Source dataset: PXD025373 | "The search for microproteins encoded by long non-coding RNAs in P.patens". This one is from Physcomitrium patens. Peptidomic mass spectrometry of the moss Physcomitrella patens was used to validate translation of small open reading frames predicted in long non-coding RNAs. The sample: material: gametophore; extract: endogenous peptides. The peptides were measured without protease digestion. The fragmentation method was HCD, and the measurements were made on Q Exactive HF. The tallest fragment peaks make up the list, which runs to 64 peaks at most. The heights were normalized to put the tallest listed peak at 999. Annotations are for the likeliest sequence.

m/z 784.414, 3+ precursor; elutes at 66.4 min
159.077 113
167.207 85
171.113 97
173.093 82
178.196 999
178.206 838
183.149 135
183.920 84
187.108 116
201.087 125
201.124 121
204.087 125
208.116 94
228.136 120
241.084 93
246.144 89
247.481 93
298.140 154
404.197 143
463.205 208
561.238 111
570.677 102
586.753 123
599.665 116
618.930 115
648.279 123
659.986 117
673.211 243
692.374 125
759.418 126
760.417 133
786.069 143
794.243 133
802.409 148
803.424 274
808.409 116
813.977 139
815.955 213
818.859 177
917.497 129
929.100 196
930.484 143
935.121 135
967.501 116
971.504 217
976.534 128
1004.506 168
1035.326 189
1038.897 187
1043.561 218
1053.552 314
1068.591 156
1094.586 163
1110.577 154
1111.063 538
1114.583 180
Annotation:
- y(2)-H2O, 228.14
- y(2), 246.14
- b(5), 561.24
- b(13)²⁺, 759.42
- b(7), 802.41
- b(14)²⁺, 815.96
- b(8), 930.48
- b(9), 1043.56
- b(19)²⁺, 1053.55
- b(20)²⁺, 1110.58
- b(10), 1114.58
Putative IDs: {"MSNVEKIQLAFKQITTASDNL": "probable, 90%"}
PTMs: none
Elemental formula: C102H171N27O34S
Backbone bonds with an ion: 9 of 20
Source protein: Uncharacterized protein (LOC112291799, A0A2K1JIX3)
Position in protein: 25-45
Precursor neutral mass: 2350.220 Da
Residues the ladder does not order: M1-E5, K6-I7, F11-Q13, T15-D19